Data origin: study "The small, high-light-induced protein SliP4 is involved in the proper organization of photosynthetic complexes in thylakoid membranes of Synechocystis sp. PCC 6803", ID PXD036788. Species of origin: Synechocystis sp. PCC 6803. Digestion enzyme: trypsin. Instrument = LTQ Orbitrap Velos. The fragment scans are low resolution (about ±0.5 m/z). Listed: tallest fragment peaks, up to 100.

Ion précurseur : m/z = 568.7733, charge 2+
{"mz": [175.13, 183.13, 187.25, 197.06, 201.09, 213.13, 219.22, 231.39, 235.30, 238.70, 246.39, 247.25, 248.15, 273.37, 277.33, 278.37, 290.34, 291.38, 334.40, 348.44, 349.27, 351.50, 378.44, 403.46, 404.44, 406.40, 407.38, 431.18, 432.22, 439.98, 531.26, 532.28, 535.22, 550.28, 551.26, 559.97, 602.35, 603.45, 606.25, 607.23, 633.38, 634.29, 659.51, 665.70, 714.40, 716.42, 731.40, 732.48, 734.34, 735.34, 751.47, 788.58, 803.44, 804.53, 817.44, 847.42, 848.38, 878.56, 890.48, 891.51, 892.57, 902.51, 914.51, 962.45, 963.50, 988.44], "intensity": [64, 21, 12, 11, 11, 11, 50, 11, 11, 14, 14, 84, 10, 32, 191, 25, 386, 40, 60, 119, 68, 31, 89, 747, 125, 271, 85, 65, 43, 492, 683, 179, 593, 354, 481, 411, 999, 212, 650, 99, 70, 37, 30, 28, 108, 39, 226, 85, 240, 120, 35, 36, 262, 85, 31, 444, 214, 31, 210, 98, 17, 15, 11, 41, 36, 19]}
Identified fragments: 175.13 [y1], 290.34 [y2], 531.26 [y4], 602.35 [y5], 731.40 [y6], 878.56 [y7], 439.98 [y7²⁺], 535.22 [b4], 606.25 [b5], 734.34 [b6], 847.42 [b7], 962.45 [b8], 714.40 [y6-NH3], 716.42 [b6-H2O], 559.97 [p-H2O²⁺], 532.28 [y4 isotope], 603.45 [y5 isotope], 607.23 [b5 isotope], 732.48 [y6 isotope], 735.34 [b6 isotope], 848.38 [b7 isotope]
Plausible peptides:
#1 [Gln->pyro-Glu]-QFFEAQIDR, probability 99%
Modifications: cyclisation to pyroglutamate on the N-terminus
Molecular formula: C52H73N13O16
Calculated monoisotopic mass: 1135.5298 Da
Precursor error: +2.0 ppm
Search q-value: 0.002
Species: Synechocystis sp.
Observed mass: 1135.532 Da